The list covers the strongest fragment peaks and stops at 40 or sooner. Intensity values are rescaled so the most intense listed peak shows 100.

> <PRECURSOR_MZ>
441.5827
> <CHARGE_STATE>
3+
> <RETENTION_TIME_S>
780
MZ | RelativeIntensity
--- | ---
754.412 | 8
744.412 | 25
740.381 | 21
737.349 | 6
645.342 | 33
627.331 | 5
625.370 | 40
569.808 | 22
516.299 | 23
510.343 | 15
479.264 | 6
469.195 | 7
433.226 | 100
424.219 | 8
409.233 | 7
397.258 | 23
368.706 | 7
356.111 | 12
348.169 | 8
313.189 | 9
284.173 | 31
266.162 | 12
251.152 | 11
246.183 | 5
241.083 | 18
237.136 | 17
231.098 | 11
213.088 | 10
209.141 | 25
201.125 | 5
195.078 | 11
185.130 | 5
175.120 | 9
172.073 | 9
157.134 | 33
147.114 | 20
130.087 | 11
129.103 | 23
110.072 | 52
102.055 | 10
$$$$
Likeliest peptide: AIGNVKPHMEVK
Chance of being right: 90%
Runners-up: none
Molecular formula: C58H99N17O16S; Monoisotopic mass: 1321.7176 Da; Precursor mass error: +6.5 ppm; Bonds covered: 4 of 11; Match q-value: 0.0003; Protein: Small ribosomal subunit protein uS7 (rpsG, A0A4P6HMJ3); Precursor neutral mass: 1321.726 Da
What each peak is:
102.055 imm. E
110.072 imm. H
129.103 y(1)-H2O
130.087 y(1)-NH3
147.114 y(1)
157.134 a(2)
185.130 b(2)
246.183 y(2)
569.808 y(10)²⁺
740.381 y(6)

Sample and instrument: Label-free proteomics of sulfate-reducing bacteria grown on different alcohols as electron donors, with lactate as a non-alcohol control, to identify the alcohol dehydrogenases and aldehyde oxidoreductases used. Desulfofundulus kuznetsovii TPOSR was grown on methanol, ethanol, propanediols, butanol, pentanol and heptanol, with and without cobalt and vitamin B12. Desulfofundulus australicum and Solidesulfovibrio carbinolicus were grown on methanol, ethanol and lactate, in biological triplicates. The sample: material: cells; genotype: wild type; treatment: electron donor: methanol; dose: 20 mM; medium: sulfate basal medium with cobalt and vitamin B12; time: mid-exponential phase. Proteolytic enzyme: trypsin. Run on Orbitrap Exploris 480, fragmented with HCD.